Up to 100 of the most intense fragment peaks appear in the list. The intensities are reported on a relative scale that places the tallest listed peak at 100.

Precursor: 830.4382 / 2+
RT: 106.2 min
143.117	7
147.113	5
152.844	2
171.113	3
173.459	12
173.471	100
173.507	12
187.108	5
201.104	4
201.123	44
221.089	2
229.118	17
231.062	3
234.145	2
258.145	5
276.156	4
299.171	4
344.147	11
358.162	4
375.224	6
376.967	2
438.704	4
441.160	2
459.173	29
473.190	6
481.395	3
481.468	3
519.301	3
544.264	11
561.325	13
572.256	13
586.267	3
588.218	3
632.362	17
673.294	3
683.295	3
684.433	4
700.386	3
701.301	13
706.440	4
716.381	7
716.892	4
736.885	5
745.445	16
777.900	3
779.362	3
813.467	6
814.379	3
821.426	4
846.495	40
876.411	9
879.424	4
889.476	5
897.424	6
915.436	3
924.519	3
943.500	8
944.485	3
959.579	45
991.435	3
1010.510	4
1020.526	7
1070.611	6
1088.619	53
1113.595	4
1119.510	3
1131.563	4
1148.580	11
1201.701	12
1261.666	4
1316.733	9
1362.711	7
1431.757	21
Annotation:
147.113 → y1+ +K
276.156 → y2+ +E
375.224 → y3+ +V
561.325 → y4+ +K(cm)
632.362 → y5+ +A
745.445 → y6+ +L
846.495 → y7+ +T
959.579 → y8+ +L
1088.619 → y9+ +E
1201.701 → y10+ +L
1316.733 → y11+ +D
1431.757 → y12+ +D
716.381 → y12++
229.118 → b2+ +DI
344.147 → b3+ +D
459.173 → b4+ +D
572.256 → b5+ +L
701.301 → b6+ +E
814.379 → b7+ +L
915.436 → b8+ +T
258.145 → y2-H2O+
1070.611 → y9-H2O+
441.160 → b4-H2O+
683.295 → b6-H2O+
897.424 → b8-H2O+
1010.510 → b9-H2O+
201.123 → a2+
544.264 → a5+
821.426 → p-H2O++
231.062 → internal DD
358.162 → internal DLE
473.190 → internal DDLE
Interpretation: DIDDLELTLAK(cm)VEK (prob. 0.75)

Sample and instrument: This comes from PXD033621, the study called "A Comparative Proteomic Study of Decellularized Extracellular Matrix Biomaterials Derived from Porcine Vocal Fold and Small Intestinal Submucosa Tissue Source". The biological material was derived from Sus scrofa. Experimental condition: material: vocal fold; treatment: decellularized. Enzymatic digestion was performed using trypsin. The data come from Orbitrap Fusion.